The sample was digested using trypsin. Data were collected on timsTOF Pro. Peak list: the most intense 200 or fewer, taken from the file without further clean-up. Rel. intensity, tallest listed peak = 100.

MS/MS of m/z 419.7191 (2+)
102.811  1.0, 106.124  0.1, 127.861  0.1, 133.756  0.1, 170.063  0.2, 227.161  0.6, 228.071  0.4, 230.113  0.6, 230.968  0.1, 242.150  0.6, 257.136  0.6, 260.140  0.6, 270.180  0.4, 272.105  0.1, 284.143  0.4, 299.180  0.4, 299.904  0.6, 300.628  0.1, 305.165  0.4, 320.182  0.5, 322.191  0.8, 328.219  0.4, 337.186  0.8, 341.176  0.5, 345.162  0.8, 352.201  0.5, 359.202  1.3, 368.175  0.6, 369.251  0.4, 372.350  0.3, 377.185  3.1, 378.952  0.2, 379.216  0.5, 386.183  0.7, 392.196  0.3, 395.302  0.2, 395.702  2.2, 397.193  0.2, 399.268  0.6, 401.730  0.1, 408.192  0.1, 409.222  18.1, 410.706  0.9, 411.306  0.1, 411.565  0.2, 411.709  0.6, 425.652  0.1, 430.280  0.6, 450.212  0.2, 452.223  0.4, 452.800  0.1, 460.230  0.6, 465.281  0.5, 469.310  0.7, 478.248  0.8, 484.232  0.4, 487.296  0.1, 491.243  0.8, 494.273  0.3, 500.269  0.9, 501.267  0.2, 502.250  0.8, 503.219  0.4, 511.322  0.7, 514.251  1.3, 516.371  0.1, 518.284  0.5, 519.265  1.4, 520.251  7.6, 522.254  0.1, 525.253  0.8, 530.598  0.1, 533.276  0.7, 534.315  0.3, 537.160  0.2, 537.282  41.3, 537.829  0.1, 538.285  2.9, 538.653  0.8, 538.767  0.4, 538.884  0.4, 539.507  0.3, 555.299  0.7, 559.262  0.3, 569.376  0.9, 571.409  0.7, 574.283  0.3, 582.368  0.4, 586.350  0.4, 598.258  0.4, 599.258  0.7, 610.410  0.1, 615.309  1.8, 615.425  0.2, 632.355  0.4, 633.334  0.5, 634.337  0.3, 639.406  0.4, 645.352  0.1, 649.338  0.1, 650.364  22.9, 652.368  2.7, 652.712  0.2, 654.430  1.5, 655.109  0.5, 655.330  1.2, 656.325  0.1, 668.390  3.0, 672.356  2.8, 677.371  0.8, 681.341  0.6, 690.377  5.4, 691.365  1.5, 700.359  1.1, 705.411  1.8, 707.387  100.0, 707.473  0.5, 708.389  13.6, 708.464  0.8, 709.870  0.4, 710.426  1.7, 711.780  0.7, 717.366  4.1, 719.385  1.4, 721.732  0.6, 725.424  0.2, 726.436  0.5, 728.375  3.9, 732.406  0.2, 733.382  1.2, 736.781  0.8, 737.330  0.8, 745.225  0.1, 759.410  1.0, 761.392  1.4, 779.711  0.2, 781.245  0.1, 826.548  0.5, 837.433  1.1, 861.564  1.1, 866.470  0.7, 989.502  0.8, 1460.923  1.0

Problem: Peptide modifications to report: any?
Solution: Negative.

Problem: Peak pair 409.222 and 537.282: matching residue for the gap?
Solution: The match is glutamine (Q): gap 128.060, residue mass 128.059.

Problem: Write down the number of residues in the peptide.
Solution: Peptide length = 7 residues.

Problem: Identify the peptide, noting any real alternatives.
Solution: MGLQSFR
Estimated confidence: 0.99

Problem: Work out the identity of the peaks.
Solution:
y2	322.191
y3	409.222
y4	537.282
y5	650.364
y6	707.387
y2-NH3	305.165
y3-NH3	392.196
y4-H2O	519.265
y4-NH3	520.251
y4-H2O^2	260.140
y5-H2O	632.355
y5-NH3	633.334
b3-H2O	284.143
parent-H2O^2	410.706
internal LQ	242.150
y4 M+1	538.285
y5-NH3 M+1	634.337
y6 M+1	708.389

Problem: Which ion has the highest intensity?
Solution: Peak at m/z 707.387, assigned y6: the last 6 residues (GLQSFR), charge 1+.

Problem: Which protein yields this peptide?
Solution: Beta-glucosidase 26 (AM587_10010613, A0A0W8DZU4), residues 92 to 98 (not unique: other genes encoding it, 5).

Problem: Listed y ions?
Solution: y2, y3, y4, y5 and y6.

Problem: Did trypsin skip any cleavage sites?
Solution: No.